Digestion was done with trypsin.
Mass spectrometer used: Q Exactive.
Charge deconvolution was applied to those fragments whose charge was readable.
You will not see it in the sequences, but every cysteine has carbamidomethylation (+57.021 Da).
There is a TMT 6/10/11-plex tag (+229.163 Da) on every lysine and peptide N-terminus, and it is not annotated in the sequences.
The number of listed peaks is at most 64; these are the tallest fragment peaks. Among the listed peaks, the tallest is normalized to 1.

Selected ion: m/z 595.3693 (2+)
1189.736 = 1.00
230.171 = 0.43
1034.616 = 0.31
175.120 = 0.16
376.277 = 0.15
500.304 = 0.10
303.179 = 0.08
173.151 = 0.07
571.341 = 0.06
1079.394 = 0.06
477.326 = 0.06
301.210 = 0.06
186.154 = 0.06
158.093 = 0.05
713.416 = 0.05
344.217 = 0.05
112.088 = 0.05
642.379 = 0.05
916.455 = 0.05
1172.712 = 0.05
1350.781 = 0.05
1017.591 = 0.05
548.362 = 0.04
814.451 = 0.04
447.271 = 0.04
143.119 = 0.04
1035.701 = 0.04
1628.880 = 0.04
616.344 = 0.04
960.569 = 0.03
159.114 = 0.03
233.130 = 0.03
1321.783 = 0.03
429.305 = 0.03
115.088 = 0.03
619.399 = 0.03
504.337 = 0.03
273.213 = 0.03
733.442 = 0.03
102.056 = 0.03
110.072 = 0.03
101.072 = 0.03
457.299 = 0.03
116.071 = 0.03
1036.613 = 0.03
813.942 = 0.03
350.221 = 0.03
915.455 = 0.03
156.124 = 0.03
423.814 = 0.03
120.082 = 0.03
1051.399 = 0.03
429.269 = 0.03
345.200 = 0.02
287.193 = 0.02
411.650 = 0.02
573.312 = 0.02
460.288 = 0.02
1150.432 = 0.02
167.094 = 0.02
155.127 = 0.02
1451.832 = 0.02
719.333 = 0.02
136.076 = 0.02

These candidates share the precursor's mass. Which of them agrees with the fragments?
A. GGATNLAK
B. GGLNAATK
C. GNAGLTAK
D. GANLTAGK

Best fit: B
In terms of matched b and y ions, the counts are 4 for A, 11 for B, 5 for C and 4 for D.

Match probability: 99%
Peaks accounted for: precursor 1189.736, whole tag 230.171, y1 376.277, b4 571.341, y2 477.326, b6 713.416, b2 344.217, b5 642.379, y3 548.362, a3 429.305, y4 619.399, y5 733.442, b3 457.299, b1 287.193